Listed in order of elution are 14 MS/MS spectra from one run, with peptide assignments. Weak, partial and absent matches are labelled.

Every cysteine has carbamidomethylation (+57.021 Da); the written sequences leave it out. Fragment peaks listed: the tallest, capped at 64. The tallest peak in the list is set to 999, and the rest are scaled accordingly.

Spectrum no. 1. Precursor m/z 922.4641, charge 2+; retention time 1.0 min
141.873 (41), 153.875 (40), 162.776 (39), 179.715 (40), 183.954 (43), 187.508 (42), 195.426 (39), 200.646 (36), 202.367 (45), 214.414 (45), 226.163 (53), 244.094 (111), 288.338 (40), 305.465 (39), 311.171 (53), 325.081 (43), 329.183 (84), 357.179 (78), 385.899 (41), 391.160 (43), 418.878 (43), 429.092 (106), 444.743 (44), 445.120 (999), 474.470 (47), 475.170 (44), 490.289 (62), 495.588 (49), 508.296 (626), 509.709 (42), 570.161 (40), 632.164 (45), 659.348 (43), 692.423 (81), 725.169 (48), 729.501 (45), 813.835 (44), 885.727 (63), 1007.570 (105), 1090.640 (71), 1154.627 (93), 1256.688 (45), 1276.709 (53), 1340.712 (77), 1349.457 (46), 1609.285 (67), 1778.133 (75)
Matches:
1. EGGIFWM[+15.9949]DSLAIPANAK[+8.0142] | weak
Measured neutral mass: 1842.914 Da
Labelled peaks: y2 226.163, y5 508.296, y7 692.423, y10 1007.570, b3 244.094, b4 357.179, a4 329.183

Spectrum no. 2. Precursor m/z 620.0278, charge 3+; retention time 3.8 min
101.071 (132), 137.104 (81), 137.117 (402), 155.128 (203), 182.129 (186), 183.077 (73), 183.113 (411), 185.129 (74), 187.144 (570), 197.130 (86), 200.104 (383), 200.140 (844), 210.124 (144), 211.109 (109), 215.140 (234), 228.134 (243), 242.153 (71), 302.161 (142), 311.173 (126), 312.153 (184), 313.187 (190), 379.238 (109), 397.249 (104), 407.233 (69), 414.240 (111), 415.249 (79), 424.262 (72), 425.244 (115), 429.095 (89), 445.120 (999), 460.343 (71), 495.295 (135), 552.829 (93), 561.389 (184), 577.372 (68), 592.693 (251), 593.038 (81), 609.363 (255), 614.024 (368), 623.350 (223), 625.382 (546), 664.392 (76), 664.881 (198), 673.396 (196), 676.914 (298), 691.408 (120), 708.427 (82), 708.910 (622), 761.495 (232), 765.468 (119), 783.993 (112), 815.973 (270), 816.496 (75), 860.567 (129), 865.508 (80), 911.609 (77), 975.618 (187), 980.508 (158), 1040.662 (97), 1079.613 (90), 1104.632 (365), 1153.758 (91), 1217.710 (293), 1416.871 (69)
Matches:
1. QVTIAQLEDVK[+8.0142]PLLM[+15.9949]K[+8.0142] | very strong
Modified residues: a heavy SILAC label on K11, oxidation on M15 and a heavy SILAC label on K16
Formula: C70[13C]12H144N16[15N]4O25S
Bond coverage: 12 of 15
Protein match: High-affinity zinc uptake system protein ZnuA (znuA, P39172)
Position in protein: 101-116
Measured neutral mass: 1857.062 Da
Labelled peaks: y1 155.128, y2 302.161, y3 415.249, y5 625.382, y6 761.495, y7 860.567, y9 1104.632, y9++ 552.829, y10 1217.710, y10++ 609.363, y11++ 673.396, y12++ 708.910, y14++ 815.973, y15++ 865.508, b2 228.134, y1-H2O 137.117, y5-CH4SO 561.389, y11-H2O++ 664.392, y11-NH3++ 664.881, y12-CH4SO++ 676.914, b2-H2O 210.124, b2-NH3 211.109, b3-H2O 311.173, b3-NH3 312.153, b4-H2O 424.262, b4-NH3 425.244, b5-H2O 495.295, b6-H2O 623.350, b9-H2O 980.508, a1 101.071, a2 200.140, prec-H2O+++ 614.024, int(IA) 185.129, int(TI-CO) 187.144, int(TI-H2O) 197.130, int(AQ) 200.104, int(TI) 215.140, int(IAQ) 313.187

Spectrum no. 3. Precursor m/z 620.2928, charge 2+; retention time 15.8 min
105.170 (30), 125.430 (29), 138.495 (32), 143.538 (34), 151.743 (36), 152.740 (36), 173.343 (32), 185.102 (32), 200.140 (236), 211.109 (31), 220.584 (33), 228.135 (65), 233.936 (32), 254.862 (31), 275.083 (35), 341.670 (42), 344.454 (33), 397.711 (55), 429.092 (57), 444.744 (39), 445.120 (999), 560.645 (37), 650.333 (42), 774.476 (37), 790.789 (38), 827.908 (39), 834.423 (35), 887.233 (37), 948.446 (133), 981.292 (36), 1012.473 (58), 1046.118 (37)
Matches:
1. NINM[+15.9949]TSYASSK[+8.0142] | weak
Measured neutral mass: 1238.571 Da
Labelled peaks: y6 650.333, b2 228.135, y9-CH4SO 948.446, b2-NH3 211.109, a2 200.140

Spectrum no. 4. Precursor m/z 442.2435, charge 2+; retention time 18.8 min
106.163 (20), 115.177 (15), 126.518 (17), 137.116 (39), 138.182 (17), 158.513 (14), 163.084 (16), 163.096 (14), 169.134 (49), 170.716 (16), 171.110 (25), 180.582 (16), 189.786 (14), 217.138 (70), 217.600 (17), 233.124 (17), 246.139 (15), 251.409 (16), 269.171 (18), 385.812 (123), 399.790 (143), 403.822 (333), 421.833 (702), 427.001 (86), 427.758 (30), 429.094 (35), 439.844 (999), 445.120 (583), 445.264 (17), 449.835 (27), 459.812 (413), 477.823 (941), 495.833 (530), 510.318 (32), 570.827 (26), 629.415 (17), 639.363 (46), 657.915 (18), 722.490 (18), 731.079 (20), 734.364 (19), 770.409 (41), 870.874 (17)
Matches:
1. LMEAAVNK[+8.0142] | moderate
Measured neutral mass: 882.472 Da
Labelled peaks: y2 269.171, y5 510.318, y6 639.363, y7 770.409, y1-H2O 137.116, a2 217.138

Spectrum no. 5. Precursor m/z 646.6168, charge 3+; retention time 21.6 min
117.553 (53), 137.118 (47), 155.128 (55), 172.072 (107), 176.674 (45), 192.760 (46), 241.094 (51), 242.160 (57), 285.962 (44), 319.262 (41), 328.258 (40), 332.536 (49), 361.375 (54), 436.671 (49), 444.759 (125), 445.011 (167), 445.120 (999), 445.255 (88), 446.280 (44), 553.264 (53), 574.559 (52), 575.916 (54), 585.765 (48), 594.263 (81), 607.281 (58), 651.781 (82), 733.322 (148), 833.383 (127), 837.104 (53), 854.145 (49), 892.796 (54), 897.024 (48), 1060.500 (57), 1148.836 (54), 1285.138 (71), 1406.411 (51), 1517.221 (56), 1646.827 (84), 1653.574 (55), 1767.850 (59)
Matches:
1. GNTSLYDHNNNTSDYSK[+8.0142] | strong
Modified residues: a heavy SILAC label on K17
Formula: C73[13C]6H116N22[15N]2O33
Bond coverage: 6 of 16
Protein match: Protease 7 (ompT, P09169)
Position in protein: 281-297
Measured neutral mass: 1936.829 Da
Labelled peaks: y1 155.128, y2 242.160, y5 607.281, y10++ 594.263, y11++ 651.781, b2 172.072, y1-H2O 137.118

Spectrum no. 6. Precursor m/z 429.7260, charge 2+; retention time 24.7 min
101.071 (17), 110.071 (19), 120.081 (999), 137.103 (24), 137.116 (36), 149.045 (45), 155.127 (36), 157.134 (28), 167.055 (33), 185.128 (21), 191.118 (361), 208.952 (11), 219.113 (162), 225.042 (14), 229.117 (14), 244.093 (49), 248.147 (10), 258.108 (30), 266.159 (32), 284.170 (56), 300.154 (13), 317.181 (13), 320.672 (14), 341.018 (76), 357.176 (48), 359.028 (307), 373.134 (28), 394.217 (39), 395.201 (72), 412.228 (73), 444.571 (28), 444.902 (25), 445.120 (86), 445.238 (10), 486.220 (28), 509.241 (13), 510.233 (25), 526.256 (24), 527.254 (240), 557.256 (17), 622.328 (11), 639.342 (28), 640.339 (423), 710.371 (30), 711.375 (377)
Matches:
1. FAIDQEK[+8.0142] | very strong
Modified residues: a heavy SILAC label on K7
Formula: C32[13C]6H59N7[15N]2O13
Bond coverage: 6 of 6
Protein match: Transaldolase B (talB, P0A871)
Position in protein: 302-308
Measured neutral mass: 857.437 Da
Labelled peaks: y1 155.127, y2 284.170, y3 412.228, y4 527.254, y5 640.339, y5++ 320.672, y6 711.375, b2 219.113, y1-H2O 137.116, y2-H2O 266.159, y3-H2O 394.217, y3-NH3 395.201, y4-H2O 509.241, y4-NH3 510.233, y5-H2O 622.328, a2 191.118, int(AI-CO) 157.134, int(AI) 185.128, int(ID) 229.117, int(DQ) 244.093, int(QE) 258.108, int(AID) 300.154, int(IDQ) 357.176, int(DQE) 373.134, int(IDQE) 486.220, immonium Q 101.071, immonium F 120.081

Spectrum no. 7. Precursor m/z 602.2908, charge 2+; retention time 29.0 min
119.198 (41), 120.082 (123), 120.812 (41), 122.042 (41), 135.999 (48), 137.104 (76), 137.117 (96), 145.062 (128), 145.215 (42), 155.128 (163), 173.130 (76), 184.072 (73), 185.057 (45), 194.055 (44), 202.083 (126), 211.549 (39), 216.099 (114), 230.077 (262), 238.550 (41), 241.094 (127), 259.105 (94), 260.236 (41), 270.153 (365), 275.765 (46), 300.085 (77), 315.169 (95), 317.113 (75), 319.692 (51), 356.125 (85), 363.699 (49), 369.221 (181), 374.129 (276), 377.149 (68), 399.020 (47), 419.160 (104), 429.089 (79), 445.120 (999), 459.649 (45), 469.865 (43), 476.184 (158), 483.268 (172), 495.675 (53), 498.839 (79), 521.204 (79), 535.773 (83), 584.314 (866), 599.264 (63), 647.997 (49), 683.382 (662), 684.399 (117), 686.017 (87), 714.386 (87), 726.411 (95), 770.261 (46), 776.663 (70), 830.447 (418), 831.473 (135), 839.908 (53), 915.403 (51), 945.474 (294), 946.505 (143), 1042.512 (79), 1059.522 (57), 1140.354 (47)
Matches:
1. GSNDFVTNVDK[+8.0142] | very strong
Modified residues: a heavy SILAC label on K11
Formula: C44[13C]6H78N12[15N]2O20
Bond coverage: 9 of 10
Protein match: Nus factor SuhB (suhB, P0ADG6)
Position in protein: 35-45
Measured neutral mass: 1202.567 Da
Labelled peaks: y1 155.128, y2 270.153, y3 369.221, y4 483.268, y5 584.314, y6 683.382, y7 830.447, y8 945.474, y9 1059.522, b2 145.062, b3 259.105, b4 374.129, b5 521.204, y1-H2O 137.117, y9-NH3 1042.512, b3-H2O 241.094, b4-H2O 356.125, int(SN-H2O) 184.072, int(SN) 202.083, int(TN) 216.099, int(ND) 230.077, int(VTN) 315.169, int(NDF) 377.149, immonium F 120.082

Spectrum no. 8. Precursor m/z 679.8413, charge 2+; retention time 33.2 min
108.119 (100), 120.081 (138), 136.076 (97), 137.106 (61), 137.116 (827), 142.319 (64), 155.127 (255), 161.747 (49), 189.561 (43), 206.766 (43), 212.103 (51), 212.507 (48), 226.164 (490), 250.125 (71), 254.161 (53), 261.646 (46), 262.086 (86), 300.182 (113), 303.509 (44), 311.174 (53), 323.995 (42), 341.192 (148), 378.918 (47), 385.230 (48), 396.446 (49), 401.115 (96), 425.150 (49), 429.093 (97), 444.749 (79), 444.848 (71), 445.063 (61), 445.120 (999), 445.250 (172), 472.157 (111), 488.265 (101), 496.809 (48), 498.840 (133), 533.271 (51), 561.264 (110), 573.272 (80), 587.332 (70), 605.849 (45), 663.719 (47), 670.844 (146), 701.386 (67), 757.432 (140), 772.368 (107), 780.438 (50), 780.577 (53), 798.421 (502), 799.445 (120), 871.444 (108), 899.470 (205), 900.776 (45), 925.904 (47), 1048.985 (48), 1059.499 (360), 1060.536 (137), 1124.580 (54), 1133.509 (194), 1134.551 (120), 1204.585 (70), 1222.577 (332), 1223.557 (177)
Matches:
1. K[+8.0142]YCTPNVFDAK[+8.0142] | very strong
Modified residues: a heavy SILAC label on K1 and a heavy SILAC label on K11
Formula: C48[13C]12H91N11[15N]4O18S
Bond coverage: 9 of 10
Protein match: Phosphoserine aminotransferase (serC, Q8XEA7)
Position in protein: 112-122
Measured neutral mass: 1357.668 Da
Labelled peaks: y1 155.127, y2 226.164, y3 341.192, y4 488.265, y5 587.332, y7 798.421, y8 899.470, y9 1059.499, y10 1222.577, b2 300.182, b4 561.264, b6 772.368, b9 1133.509, y1-H2O 137.116, prec-H2O++ 670.844, int(PNV) 311.174, int(YCT) 425.150, int(PNVFD) 573.272, immonium F 120.081, immonium Y 136.076

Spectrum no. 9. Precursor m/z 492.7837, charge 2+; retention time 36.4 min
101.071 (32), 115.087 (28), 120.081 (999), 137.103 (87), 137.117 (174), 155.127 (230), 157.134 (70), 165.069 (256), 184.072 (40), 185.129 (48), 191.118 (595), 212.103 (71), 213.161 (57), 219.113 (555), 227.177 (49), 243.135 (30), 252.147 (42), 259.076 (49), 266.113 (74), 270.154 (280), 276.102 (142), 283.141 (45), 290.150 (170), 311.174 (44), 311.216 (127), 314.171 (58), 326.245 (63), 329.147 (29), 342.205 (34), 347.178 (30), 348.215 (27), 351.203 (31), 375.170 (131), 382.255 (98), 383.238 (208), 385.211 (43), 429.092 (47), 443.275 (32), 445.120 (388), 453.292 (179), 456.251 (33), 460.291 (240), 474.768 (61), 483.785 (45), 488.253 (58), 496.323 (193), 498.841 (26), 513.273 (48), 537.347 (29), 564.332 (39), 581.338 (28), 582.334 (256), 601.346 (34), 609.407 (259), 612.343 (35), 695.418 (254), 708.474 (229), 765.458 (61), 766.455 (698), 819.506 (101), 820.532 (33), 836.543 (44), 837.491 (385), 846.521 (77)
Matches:
1. FAALEAAGVK[+8.0142] | very strong
Modified residues: a heavy SILAC label on K10
Formula: C39[13C]6H73N9[15N]2O13
Bond coverage: 8 of 9
Protein match: Succinate--CoA ligase [ADP-forming] subunit alpha (sucD, P0AGF1)
Position in protein: 263-272
Measured neutral mass: 983.553 Da
Labelled peaks: y1 155.127, y3 311.216, y4 382.255, y5 453.292, y6 582.334, y7 695.418, y7++ 348.215, y8 766.455, y9 837.491, b2 219.113, b3 290.150, y1-H2O 137.117, a2 191.118, int(AL-CO) 157.134, int(AL) 185.129, int(LE) 243.135, int(ALE) 314.171, int(EAAG) 329.147, int(AALE) 385.211, immonium F 120.081

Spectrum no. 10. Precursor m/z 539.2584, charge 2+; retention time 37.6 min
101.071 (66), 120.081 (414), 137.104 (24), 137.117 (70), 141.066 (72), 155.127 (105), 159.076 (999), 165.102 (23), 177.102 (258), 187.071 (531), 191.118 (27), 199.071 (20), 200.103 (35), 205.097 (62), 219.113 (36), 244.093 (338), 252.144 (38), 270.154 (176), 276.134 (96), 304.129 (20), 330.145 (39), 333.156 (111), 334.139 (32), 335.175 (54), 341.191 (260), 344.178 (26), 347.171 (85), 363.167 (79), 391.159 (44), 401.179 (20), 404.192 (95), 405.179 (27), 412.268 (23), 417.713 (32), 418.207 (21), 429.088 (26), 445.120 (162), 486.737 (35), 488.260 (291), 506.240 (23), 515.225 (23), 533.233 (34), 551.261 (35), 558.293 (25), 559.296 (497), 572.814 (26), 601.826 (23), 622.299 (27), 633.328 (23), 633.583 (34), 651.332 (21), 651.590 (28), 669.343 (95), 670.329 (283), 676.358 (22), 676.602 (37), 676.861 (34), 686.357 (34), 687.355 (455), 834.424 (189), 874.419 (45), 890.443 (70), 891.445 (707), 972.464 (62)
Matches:
1. DAGFQAFADK[+8.0142] | very strong
Modified residues: a heavy SILAC label on K10
Formula: C42[13C]6H68N10[15N]2O16
Bond coverage: 8 of 9
Protein match: Elongation factor Ts (tsf, P0A6P3)
Position in protein: 86-95
Measured neutral mass: 1076.502 Da
Labelled peaks: y1 155.127, y2 270.154, y3 341.191, y4 488.260, y5 559.296, y6 687.355, y6++ 344.178, y7 834.424, y7++ 417.713, y8 891.445, b2 187.071, b3 244.093, b4 391.159, y1-H2O 137.117, y2-H2O 252.144, y6-H2O 669.343, y6-NH3 670.329, y6-H2O++ 335.175, y8-NH3 874.419, a2 159.076, a4 363.167, int(GF-CO) 177.102, int(AF-CO) 191.118, int(QA) 200.103, int(GF) 205.097, int(AF) 219.113, int(FQ) 276.134, int(GFQ) 333.156, int(FAD) 334.139, int(FQA) 347.171, int(AGFQ) 404.192, int(AFAD) 405.179, int(QAFA) 418.207, immonium Q 101.071, immonium F 120.081

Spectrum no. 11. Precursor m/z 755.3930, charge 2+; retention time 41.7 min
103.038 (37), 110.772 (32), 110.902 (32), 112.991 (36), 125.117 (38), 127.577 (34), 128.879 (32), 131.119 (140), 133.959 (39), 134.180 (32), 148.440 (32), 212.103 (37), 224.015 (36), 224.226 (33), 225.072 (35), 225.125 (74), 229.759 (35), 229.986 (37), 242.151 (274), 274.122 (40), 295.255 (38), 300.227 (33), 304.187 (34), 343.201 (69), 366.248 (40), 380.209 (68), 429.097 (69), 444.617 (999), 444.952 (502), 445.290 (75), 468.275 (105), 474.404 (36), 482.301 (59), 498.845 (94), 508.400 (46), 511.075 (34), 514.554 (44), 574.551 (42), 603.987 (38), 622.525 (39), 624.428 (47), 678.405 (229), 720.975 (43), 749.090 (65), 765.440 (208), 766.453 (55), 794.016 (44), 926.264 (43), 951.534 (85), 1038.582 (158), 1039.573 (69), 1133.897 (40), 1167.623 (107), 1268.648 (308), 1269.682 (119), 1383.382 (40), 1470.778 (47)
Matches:
1. IQTESWSPLAQGGK[+8.0142] | moderate
Measured neutral mass: 1508.771 Da
Labelled peaks: y5 468.275, y7 678.405, y8 765.440, y9 951.534, y12 1268.648, b2 242.151, b3 343.201, y4-NH3 380.209, b2-NH3 225.125

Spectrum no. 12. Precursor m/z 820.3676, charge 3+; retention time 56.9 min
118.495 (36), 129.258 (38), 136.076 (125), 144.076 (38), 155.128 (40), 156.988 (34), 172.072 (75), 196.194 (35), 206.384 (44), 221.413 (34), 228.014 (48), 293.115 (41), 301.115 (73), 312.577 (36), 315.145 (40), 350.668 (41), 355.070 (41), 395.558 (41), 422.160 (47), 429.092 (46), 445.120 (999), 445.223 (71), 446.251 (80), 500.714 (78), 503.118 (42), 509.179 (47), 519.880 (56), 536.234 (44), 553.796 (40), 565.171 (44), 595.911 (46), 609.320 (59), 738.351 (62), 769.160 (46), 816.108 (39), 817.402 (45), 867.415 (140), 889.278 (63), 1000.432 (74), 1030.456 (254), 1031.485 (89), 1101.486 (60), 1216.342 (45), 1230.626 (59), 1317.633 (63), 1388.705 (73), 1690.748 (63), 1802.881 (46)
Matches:
1. NGEWQNDVGAASSIYEEYYQK[+8.0142] | strong
Modified residues: a heavy SILAC label on K21
Formula: C102[13C]6H151N25[15N]2O39
Bond coverage: 9 of 20
Protein match: Spermidine/putrescine-binding periplasmic protein (potD, P0AFK9)
Position in protein: 323-343
Measured neutral mass: 2458.081 Da
Labelled peaks: y1 155.128, y3 446.251, y4 609.320, y5 738.351, y7 1030.456, y10 1317.633, b2 172.072, b3 301.115, b9 1000.432, a2 144.076, int(YEE) 422.160, immonium Y 136.076

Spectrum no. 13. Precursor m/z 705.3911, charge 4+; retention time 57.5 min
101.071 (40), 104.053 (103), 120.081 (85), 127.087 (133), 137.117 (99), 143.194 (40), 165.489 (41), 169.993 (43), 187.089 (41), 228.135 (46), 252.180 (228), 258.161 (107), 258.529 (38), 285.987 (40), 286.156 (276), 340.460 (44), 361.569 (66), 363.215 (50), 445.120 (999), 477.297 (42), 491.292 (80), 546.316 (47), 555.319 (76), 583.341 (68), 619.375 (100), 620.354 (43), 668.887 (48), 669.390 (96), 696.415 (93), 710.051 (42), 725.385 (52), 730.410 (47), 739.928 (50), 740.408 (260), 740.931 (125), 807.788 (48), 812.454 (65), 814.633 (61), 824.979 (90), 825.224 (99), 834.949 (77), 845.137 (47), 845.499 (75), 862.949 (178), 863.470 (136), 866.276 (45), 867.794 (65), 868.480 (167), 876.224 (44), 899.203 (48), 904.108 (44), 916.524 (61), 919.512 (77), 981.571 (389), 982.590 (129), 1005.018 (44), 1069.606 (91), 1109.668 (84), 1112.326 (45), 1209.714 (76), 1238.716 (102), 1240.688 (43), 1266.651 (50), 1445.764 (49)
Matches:
1. VWIFK[+8.0142]GEILGGMAAVEQPEK[+8.0142]PAAQPK[+8.0142] | strong
Modified residues: a heavy SILAC label on K5, a heavy SILAC label on K20 and a heavy SILAC label on K26
Formula: C111[13C]18H204N26[15N]6O35S
Bond coverage: 9 of 25
Protein match: Small ribosomal subunit protein uS3 (rpsC, P0A7V5)
Position in protein: 200-225
Measured neutral mass: 2817.535 Da
Labelled peaks: y2 252.180, y6 619.375, y10++ 555.319, y14++ 740.408, y17++ 862.949, y18++ 919.512, y24+++ 845.137, b2 286.156, b4 546.316, b7 868.480, b8 981.571, b8++ 491.292, y1-H2O 137.117, y3-NH3 363.215, a2 258.161, int(LGG) 228.135, immonium Q 101.071, immonium M 104.053, immonium F 120.081

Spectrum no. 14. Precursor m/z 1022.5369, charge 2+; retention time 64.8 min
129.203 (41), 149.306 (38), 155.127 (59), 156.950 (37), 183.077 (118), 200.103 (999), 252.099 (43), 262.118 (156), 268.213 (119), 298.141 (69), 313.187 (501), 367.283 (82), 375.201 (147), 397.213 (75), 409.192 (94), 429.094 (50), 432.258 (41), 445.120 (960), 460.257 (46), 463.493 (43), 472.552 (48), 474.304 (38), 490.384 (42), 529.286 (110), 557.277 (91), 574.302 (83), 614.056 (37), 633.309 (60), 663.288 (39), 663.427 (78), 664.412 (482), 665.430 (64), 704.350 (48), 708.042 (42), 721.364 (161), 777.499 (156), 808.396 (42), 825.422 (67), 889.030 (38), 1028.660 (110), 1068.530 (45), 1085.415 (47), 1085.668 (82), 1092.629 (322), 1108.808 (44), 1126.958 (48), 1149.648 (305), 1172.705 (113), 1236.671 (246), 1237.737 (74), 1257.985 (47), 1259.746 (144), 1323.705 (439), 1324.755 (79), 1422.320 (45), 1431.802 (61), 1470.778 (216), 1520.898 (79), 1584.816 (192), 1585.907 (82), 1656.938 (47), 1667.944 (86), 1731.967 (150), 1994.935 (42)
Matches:
1. AQIFNFSSGPAM[+15.9949]LPAEVLK[+8.0142] | very strong
Modified residues: oxidation on M12 and a heavy SILAC label on K19
Formula: C87[13C]6H146N20[15N]2O27S
Bond coverage: 13 of 18
Protein match: Phosphoserine aminotransferase (serC, P23721)
Position in protein: 2-20
Measured neutral mass: 2043.059 Da
Labelled peaks: y1 155.127, y2 268.213, y3 367.283, y6 664.412, y7 777.499, y10 1092.629, y11 1149.648, y12 1236.671, y13 1323.705, y14 1470.778, y15 1584.816, b2 200.103, b3 313.187, b4 460.257, b5 574.302, b6 721.364, b7 808.396, b2-NH3 183.077, b5-NH3 557.277, b6-NH3 704.350, a4 432.258, int(FN) 262.118, int(PAE) 298.141, int(IFN) 375.201

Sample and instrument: Sample source (organism): Escherichia coli. The study combines massively parallel reporter assays, DNA affinity chromatography with SILAC mass spectrometry, and information-theoretic modelling to dissect bacterial promoters in Escherichia coli. Promoter DNA regions, such as those of dgoR and purT, are used as baits to identify the transcription factors that bind them, with scrambled DNA as a control. SILAC-labelled E. coli lysates were enriched for proteins binding immobilised promoter DNA versus scrambled DNA, digested and analysed by LC-MS/MS on an LTQ Orbitrap Elite. The digesting enzyme was trypsin. MS2 spectra: HCD, acquired on LTQ Orbitrap Elite.